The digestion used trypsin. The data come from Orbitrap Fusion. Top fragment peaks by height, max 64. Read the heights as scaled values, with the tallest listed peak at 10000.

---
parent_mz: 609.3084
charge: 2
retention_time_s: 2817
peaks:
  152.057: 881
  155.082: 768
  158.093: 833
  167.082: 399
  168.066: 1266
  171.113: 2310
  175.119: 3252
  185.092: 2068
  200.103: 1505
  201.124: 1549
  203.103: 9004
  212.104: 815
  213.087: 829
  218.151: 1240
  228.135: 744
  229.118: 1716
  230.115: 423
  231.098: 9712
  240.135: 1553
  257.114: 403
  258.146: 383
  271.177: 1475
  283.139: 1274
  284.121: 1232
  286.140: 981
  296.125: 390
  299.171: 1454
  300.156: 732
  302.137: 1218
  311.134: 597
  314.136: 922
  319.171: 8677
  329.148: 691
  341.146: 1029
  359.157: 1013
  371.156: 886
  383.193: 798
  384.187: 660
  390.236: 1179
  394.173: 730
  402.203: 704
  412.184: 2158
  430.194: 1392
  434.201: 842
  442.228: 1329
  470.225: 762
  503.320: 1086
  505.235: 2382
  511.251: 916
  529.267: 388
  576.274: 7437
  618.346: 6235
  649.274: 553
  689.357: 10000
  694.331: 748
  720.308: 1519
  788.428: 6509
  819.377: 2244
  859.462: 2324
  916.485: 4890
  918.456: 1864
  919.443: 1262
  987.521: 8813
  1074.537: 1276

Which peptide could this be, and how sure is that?
TEAGAVIAADGSR
How sure: secure

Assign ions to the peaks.
158.093: y1-NH3, 171.113: int(AV), 175.119: y1, 200.103: int(AGA), 203.103: a2, 213.087: b2-H2O, 228.135: int(GAV), 231.098: b2, 284.121: b3-H2O, 299.171: int(AGAV), 302.137: b3, 319.171: y3, 329.148: int(EAGA), 341.146: b4-H2O, 359.157: b4, 412.184: b5-H2O, 430.194: b5, 434.201: y4, 505.235: y5, 511.251: b6-H2O, 529.267: b6, 576.274: y6, 689.357: y7, 788.428: y8, 859.462: y9, 916.485: y10, 987.521: y11

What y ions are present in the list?
y1, y3, y4, y5, y6, y7, y8, y9, y10 and y11.

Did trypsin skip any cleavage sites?
No site was missed.

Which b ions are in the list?
b2, b3, b4, b5 and b6.

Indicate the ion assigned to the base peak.
The ion observed at m/z 689.357 is y7. It represents the last 7 residues (IAADGSR), charge 1+.